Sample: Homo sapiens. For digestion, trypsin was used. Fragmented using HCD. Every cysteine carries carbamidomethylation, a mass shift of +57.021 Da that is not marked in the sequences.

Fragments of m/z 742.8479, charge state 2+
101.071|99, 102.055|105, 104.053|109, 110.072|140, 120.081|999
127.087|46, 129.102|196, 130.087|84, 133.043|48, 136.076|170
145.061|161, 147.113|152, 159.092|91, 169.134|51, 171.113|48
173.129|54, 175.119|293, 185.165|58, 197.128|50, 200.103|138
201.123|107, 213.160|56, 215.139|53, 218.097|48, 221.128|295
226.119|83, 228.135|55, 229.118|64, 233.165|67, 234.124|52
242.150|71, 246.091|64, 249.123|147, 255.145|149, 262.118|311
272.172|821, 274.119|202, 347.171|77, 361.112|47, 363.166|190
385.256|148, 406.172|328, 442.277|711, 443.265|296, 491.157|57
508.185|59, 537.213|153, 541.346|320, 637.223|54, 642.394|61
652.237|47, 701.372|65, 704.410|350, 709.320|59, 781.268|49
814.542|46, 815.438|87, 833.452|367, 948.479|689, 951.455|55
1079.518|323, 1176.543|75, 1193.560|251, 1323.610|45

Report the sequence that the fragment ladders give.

Taking the precursor at m/z 742.8479 with its charge of 2+, we get a neutral mass of 1483.681 Da.

Here is the y series, read from the C-terminus and starting from water plus a proton (19.018):
y1 175.119: +156.101 = R
y2 272.172: +97.053 = P
y3 385.256: +113.084 = L/I
y4 442.277: +57.021 = G
y5 541.346: +99.069 = V
y6 704.410: +163.064 = Y
y7 833.452: +129.042 = E
y8 948.479: +115.027 = D
y9 1079.518: +131.039 = M
y10 1193.560: +114.042 = N
Remaining mass between the last y ion and MH+: 291.13 = maybe Q + Y; order not shown

We read the b series from the N-terminus, starting from a proton (1.007):
b(n) 145.061: +144.054 = maybe G + S; order not shown
b(n) 406.172: +261.111 = maybe F + N; order not shown
b(n) 537.213: +131.041 = M
b(n) 652.237: +115.024 = D

Given the precursor mass, the b ion at 145.061 and the y ion at 1193.560 break bonds that are 147.07 apart: F

Putting the steps together: <144.054>FNMDEYVGLPR. This is not a full sequence. I and L are not distinguished.

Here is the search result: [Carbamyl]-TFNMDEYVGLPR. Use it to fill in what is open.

144.054 Da is [Carbamyl]-T, whose residues add up to 144.053.
Calculated mass 1483.677 Da; observed 1483.681 Da.

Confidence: 0.99
Fragment annotation:
imm. E 102.055
imm. M 104.053
imm. F 120.081
imm. Y 136.076
b1 145.061
internal-GL 171.113
y1 175.119
internal-NM-CO 218.097
internal-FN-CO 234.124
internal-NM 246.091
y2-NH3 255.145
internal-FN 262.118
y2 272.172
b2-H2O 274.119
y3 385.256
b3 406.172
y4 442.277
internal-FNMD 508.185
b4 537.213
y5 541.346
b5 652.237
y6 704.410
y7-H2O 815.438
y7 833.452
y8 948.479
y9 1079.518
y10-NH3 1176.543
y10 1193.560
y11-NH3 1323.610